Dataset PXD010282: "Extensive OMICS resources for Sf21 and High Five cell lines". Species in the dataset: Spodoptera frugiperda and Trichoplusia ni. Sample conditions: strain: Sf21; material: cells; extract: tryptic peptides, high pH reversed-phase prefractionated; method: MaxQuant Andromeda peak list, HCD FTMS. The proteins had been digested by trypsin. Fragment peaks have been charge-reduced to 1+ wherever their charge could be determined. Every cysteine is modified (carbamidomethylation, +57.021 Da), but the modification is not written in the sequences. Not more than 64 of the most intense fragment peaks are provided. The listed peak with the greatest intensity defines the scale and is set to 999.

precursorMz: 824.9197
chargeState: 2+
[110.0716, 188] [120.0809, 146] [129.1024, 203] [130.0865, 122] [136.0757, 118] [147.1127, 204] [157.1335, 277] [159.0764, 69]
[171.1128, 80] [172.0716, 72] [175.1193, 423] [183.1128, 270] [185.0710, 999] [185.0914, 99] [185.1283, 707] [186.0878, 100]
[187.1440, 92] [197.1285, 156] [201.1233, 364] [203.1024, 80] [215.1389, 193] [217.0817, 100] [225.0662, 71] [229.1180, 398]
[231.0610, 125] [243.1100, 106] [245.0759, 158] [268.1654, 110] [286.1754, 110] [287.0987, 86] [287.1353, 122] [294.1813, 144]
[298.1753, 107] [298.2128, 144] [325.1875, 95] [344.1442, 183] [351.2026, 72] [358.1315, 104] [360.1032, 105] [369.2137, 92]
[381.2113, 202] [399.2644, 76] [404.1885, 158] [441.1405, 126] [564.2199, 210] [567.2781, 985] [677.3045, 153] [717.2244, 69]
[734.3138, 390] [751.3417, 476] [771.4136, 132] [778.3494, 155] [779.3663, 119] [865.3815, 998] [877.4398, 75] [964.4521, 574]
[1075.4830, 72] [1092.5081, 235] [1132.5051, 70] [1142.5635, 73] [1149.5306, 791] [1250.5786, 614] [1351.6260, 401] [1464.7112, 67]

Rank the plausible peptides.
LALTTGQVSTLCGGDR
Certainty: 99%
Other contenders: none close

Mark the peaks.
ion	m/z
y_8	865.38
y_11	1149.53
b_2	185.13
y_12	1250.58
y_9	964.45
y_1	175.12
y_13	1351.63
a_2	157.13
y_10	1092.51
y_5	564.22
internal-LT	215.14
y_4	404.19
internal-LT-H2O	197.13
y_7	778.35
y_6	677.30
b_3	298.21
internal-TGQ	287.14
internal-ALT-H2O	268.17
internal-ALT	286.18
internal-GQ	186.09
internal-TT-H2O	185.09
internal-LT-CO	187.14
internal-TT	203.10
b_4	399.26
y_10-NH3	1075.48
y_11-NH3	1132.51
internal-TG	159.08
y_14	1464.71

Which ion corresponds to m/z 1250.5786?
At m/z 1250.5786 the ion is y_12, which denotes the last 12 residues (TGQVSTLCGGDR), charge 1+.

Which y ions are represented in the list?
y1, y4, y5, y6, y7, y8, y9, y10, y11, y12, y13 and y14.

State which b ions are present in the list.
b2, b3 and b4.

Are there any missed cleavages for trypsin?
There are none.